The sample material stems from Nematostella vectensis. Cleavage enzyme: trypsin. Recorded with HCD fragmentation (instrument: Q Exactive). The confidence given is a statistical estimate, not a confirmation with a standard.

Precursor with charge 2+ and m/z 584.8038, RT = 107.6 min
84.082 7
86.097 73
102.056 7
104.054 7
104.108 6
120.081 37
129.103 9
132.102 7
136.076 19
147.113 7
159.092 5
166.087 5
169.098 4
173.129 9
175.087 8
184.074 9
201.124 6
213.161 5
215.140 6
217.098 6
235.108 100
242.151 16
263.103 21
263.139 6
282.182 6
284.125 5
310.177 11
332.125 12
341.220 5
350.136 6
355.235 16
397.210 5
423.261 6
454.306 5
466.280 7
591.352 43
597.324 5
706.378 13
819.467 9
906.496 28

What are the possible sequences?
#1 DFSLDPALYK (99%)

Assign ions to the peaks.
y1 at 147.113; y2 at 310.177; y3 at 423.261; y5 at 591.352; y6 at 706.378; y7 at 819.467; y8 at 906.496; b2 at 263.103; b3 at 350.136; y1-H2O at 129.103; b3-H2O at 332.125; a2 at 235.108; int PA at 169.098; int SL-CO at 173.129; int SL at 201.124; int PAL at 282.182; int DPA at 284.125; int LDPA at 397.210; immonium K-NH3 at 84.082; immonium L/I at 86.097; immonium F at 120.081; immonium Y at 136.076